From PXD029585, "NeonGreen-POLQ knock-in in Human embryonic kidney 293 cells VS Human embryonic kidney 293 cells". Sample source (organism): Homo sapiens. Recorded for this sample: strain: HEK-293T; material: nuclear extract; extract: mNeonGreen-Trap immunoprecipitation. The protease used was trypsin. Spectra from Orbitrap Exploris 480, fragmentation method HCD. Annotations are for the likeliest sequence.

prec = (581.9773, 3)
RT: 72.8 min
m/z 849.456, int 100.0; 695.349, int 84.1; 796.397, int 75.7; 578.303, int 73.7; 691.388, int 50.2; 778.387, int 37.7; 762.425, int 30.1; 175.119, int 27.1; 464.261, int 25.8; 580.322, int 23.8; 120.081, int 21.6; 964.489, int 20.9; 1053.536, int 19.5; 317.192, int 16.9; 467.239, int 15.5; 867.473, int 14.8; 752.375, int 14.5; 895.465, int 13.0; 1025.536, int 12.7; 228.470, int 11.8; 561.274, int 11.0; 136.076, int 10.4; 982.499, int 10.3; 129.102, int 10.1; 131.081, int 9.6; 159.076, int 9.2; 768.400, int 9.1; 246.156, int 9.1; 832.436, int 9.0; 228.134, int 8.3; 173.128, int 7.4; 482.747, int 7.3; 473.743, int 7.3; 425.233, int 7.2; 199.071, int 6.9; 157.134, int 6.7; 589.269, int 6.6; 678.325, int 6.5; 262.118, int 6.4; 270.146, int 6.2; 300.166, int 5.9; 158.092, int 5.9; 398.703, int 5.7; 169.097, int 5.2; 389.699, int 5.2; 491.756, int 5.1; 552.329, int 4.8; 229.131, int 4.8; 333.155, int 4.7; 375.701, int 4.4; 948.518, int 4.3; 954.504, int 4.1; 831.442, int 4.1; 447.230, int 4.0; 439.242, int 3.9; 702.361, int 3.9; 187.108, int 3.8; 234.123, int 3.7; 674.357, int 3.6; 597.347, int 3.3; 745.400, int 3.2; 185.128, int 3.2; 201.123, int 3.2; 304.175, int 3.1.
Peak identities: y1 (175.12), y2 (246.16), y3 (317.19), y4 (464.26), y5 (578.30), y6 (691.39), y7 (762.43), y8 (849.46), y8 2+ (425.23), y9 (948.52), b2 (304.18), b3 (467.24), b3 2+ (234.12), b4 (580.32), b5 (695.35), b6 (796.40), b6 2+ (398.70), b7 (895.47), b8 (982.50), b8 2+ (491.76), b9 (1053.54), y1-NH3 (158.09), y2-NH3 (229.13), y3-NH3 (300.17), y4-NH3 (447.23), y5-NH3 (561.27), y6-NH3 (674.36), y7-NH3 (745.40), y8-H2O (831.44), y8-NH3 (832.44), b5-NH3 (678.33), b6-H2O (778.39), b6-H2O 2+ (389.70), b8-H2O (964.49), b8-H2O 2+ (482.75), a3 (439.24), a4 (552.33), a6 (768.40), a7 (867.47), a8 (954.50), a9 (1025.54), SA-CO internal (131.08), AL-CO internal (157.13), SA internal (159.08), VS-H2O internal (169.10), TV-CO internal (173.13), AL internal (185.13), VS internal (187.11), TV internal (201.12), LN internal (228.13), NF internal (262.12), NFA internal (333.16), imm. F (120.08), imm. Y (136.08)
Ranking:
* RFYLDTVSALNFAAR 99%
Elemental formula: C80H122N22O22 | Precursor error: -0.2 ppm | Bonds covered: 13 of 14 | Species: Homo sapiens | Precursor neutral mass: 1742.910 Da